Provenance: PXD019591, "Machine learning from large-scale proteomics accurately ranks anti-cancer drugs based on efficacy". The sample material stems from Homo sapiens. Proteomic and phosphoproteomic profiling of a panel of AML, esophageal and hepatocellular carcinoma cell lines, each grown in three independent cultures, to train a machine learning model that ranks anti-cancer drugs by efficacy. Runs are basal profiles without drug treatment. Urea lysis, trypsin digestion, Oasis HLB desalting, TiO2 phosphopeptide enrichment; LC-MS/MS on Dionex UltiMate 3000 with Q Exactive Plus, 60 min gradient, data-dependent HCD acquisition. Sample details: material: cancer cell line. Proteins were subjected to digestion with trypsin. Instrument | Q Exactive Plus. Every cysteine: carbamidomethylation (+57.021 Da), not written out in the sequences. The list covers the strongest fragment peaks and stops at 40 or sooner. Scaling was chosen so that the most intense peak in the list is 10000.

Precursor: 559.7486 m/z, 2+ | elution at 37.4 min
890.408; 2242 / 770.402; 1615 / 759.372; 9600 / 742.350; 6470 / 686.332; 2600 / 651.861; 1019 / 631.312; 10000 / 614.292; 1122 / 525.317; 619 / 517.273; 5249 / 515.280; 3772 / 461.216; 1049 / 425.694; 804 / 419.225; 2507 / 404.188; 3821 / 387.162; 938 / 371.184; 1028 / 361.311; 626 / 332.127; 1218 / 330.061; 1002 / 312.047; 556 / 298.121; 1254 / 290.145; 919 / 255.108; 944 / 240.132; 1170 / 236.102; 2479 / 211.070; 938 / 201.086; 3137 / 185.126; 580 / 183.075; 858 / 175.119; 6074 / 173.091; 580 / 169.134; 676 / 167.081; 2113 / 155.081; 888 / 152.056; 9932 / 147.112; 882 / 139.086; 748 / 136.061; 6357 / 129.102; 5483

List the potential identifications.
(pyro)-QTM(ox)QNLNDR - confident

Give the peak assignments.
{"175.119": "y1", "290.145": "y2", "332.127": "a3", "371.184": "y6-H2O 2+", "387.162": "y3-NH3", "404.188": "y3", "517.273": "y4", "614.292": "y5-NH3", "631.312": "y5", "742.350": "y6-NH3", "759.372": "y6"}

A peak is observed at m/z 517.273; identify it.
Assignment for m/z 517.273: y4, i.e. the last 4 residues (LNDR), charge 1+.

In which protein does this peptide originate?
Keratin, type I cytoskeletal 24 (KRT24, Q2M2I5), residues 142 to 150.

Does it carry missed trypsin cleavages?
None present.